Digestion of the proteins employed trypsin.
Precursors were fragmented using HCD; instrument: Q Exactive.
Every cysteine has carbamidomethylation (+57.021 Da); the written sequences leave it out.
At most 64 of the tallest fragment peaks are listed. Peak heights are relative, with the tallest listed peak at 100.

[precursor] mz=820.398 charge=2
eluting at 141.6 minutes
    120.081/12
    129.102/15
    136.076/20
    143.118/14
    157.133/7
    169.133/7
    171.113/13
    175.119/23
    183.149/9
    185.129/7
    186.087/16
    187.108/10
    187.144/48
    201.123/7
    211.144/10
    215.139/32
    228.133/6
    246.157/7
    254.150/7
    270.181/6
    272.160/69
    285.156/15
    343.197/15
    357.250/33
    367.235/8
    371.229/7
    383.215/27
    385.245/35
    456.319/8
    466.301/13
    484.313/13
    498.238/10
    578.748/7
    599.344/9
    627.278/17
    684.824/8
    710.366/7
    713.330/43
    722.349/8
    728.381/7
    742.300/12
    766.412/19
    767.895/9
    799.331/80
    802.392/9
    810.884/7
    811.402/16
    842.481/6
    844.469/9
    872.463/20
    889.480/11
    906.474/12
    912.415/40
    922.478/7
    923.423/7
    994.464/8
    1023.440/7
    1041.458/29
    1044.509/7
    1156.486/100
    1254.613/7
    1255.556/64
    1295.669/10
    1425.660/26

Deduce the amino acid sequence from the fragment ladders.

The uncharged mass of the precursor at m/z 820.398 (2+) is 1638.781 Da.

The y ions, taken from the C-terminus, build up from water plus a proton (19.018):
y1 175.119: +156.101 = R
y2 246.157: +71.038 = A
y3 383.215: +137.058 = H
y4 498.238: +115.023 = D
y5 627.278: +129.040 = E
y7 799.331: +172.053 = a gap that fits D + G (order open)
y8 912.415: +113.084 = L/I
y9 1041.458: +129.043 = E
y10 1156.486: +115.028 = D
y11 1255.556: +99.070 = V
y13 1425.660: +170.104 = a gap that fits A + V, or G + L/I (order open)
From the end of the y ladder to the whole peptide (MH+): 214.13 = a gap that fits L/I + T (order open)

b series, read from the N-terminus, starting from a proton (1.007):
b2 215.139: +214.132 = a gap that fits L/I + T (order open)
b3 272.160: +57.021 = G
b4 385.245: +113.085 = L/I
b5 484.313: +99.068 = V
b6 599.344: +115.031 = D
b7 728.381: +129.037 = E

So far the sequence reads (214.132 Da)GLVDEL(172.053 Da)EDHAR, with masses in place of the unread parts. Mass does not tell L from I, so L stands for either.

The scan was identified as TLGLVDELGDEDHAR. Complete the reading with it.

214.132: TL, 214.132 by calculation
172.053: GD, 172.048 by calculation
Total: 1638.785 Da calculated, 1638.781 Da from the precursor.

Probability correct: 99%
Fragment matches: {"y1": 175.12, "y2": 246.16, "y3": 383.22, "y4": 498.24, "y5": 627.28, "y7": 799.33, "y8": 912.42, "y9": 1041.46, "y10": 1156.49, "y10(2+)": 578.75, "y11": 1255.56, "y12(2+)": 684.82, "y13": 1425.66, "y13(2+)": 713.33, "b2": 215.14, "b3": 272.16, "b4": 385.25, "b5": 484.31, "b6": 599.34, "b7": 728.38, "y9-H2O": 1023.44, "b3-H2O": 254.15, "b4-H2O": 367.24, "b5-H2O": 466.30, "b7-H2O": 710.37, "a2": 187.14, "a4": 357.25, "a5": 456.32, "precursor-H2O(2+)": 811.40, "int LG-CO": 143.12, "int LG": 171.11, "int GLV": 270.18}